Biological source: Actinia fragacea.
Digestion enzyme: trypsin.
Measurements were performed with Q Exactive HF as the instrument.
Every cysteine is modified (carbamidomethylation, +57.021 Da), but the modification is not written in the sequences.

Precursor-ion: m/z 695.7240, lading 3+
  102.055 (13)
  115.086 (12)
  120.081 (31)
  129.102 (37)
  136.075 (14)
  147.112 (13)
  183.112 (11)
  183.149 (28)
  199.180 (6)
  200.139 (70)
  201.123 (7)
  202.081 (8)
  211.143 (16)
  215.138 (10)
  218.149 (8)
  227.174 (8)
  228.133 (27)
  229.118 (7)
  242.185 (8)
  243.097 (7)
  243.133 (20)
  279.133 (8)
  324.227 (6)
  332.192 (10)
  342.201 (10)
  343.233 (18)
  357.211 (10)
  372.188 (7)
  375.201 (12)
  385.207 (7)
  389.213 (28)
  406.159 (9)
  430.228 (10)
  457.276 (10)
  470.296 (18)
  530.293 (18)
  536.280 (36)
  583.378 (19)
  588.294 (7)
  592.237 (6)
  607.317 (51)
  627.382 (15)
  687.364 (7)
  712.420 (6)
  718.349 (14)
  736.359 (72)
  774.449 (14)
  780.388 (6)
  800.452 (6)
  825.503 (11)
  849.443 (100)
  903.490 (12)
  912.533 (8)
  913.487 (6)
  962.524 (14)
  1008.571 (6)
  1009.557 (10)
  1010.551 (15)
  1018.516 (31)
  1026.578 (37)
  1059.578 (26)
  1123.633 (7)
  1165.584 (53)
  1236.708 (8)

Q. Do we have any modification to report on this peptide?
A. No modification to report.

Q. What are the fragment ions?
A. [(147.112, "y1 +K"), (218.149, "y2 +A"), (332.192, "y3 +N"), (389.213, "y4 +G"), (536.280, "y5 +F"), (607.317, "y6 +A"), (736.359, "y7 +E"), (849.443, "y8 +L"), (962.524, "y9 +L"), (1059.578, "y10 +P"), (530.293, "y10²⁺"), (242.185, "b2 +IK"), (357.211, "b3 +D"), (470.296, "b4 +I"), (583.378, "b5 +I"), (825.503, "b7 +LE"), (912.533, "b8 +S"), (1026.578, "b9 +N"), (1123.633, "b10 +P"), (1236.708, "b11 +L"), (129.102, "y1-H2O"), (200.139, "y2-H2O"), (201.123, "y2-NH3"), (372.188, "y4-NH3"), (718.349, "y7-H2O"), (913.487, "y17-H2O²⁺"), (1008.571, "b9-H2O"), (1009.557, "b9-NH3"), (183.149, "PL-CO internal"), (199.180, "II-CO internal"), (202.081, "SN internal"), (211.143, "PL internal"), (215.138, "LE-CO internal"), (227.174, "II internal"), (229.118, "DI internal"), (243.133, "LE internal"), (324.227, "PLL internal"), (342.201, "DII internal"), (102.055, "immonium E"), (120.081, "immonium F")]

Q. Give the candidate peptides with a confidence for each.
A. IKDIILESNPLLEAFGNAK
Posterior probability: 0.98

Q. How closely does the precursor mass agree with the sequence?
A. The theoretical m/z is 695.7245, which gives an error of -0.8 ppm.

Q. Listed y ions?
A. y1, y2, y3, y4, y5, y6, y7, y8, y9 and y10.

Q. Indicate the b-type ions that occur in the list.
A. b2, b3, b4, b5, b7, b8, b9, b10 and b11.